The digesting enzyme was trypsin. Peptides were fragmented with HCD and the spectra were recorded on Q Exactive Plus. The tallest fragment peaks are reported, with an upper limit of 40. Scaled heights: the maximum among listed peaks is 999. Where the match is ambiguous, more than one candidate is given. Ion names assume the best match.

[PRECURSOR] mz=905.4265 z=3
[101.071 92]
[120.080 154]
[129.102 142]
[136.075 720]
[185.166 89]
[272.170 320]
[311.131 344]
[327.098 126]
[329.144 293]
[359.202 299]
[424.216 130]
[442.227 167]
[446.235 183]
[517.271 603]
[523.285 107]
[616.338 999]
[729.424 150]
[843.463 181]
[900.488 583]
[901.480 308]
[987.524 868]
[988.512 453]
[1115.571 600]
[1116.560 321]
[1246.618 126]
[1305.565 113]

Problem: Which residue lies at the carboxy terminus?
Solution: It is arginine (R).

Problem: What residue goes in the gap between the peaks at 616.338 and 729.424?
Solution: A gap of 113.086 fits leucine or isoleucine (L/I), residue mass 113.084.

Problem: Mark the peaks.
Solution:
  272.170 y2 +PR
  359.202 y3 +S
  446.235 y4 +S
  517.271 y5 +A
  616.338 y6 +V
  729.424 y7 +I
  843.463 y8 +N
  900.488 y9 +G
  987.524 y10 +S
  1115.571 y11 +Q
  1246.618 y12 +M
  329.144 b4
  442.227 b5 +I
  311.131 b4-H2O
  424.216 b5-H2O
  523.285 b6-H2O
  101.071 imm. Q
  120.080 imm. F
  136.075 imm. Y

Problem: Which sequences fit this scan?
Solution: EAGAIVTDFAGGTDYMQSGNIVASSPR - 0.99

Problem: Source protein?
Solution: Nus factor SuhB (VC_0745, Q9KTY5), residues 222 to 248.

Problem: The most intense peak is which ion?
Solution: The ion y6 gives the peak at m/z 616.338; it corresponds to the last 6 residues (VASSPR), charge 1+.

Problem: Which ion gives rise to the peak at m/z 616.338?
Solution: m/z 616.338 represents y6, namely the last 6 residues (VASSPR), charge 1+.

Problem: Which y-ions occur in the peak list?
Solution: y2, y3, y4, y5, y6, y7, y8, y9, y10, y11 and y12.